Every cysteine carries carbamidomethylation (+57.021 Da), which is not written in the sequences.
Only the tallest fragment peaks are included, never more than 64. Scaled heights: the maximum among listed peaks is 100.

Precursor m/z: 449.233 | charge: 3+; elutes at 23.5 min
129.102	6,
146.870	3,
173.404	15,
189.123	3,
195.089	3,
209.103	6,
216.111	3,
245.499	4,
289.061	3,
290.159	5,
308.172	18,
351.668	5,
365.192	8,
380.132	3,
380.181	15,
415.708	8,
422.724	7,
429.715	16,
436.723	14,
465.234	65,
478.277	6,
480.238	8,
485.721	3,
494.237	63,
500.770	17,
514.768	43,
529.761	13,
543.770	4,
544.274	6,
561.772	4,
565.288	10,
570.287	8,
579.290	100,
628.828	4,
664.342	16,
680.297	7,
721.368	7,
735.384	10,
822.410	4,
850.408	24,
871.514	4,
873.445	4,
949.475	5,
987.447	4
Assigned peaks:
189.123 y2
308.172 b3
365.192 b4
478.277 b5
664.342 b7
735.384 b8
436.723 b9(2+)
465.234 b10(2+)
514.768 b11(2+)
579.290 b12(2+)
628.828 b13(2+)
850.408 y9-H2O
290.159 b3-H2O
570.287 b12-H2O(2+)
195.089 int(HG)
209.103 int(AH)
Candidate peptides:
1. VAHGIADAHGVEVA, confident, 99%
Monoisotopic mass: 1344.6786 Da
Explained intensity: 57%
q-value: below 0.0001
Protein match: Putative hydrolase YxeP (yxeP, A0A0D8FXT0)
Position in protein: 281-294
Taxon: Ferrimicrobium acidiphilum
Precursor neutral mass: 1344.677 Da
Termini: one end was not made by the enzyme

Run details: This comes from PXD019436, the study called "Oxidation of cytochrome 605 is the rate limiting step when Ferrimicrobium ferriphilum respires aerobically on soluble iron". Species of origin: Ferrimicrobium acidiphilum DSM 19497. The protease used was trypsin. MS instrument: Orbitrap Fusion | fragmentation: HCD.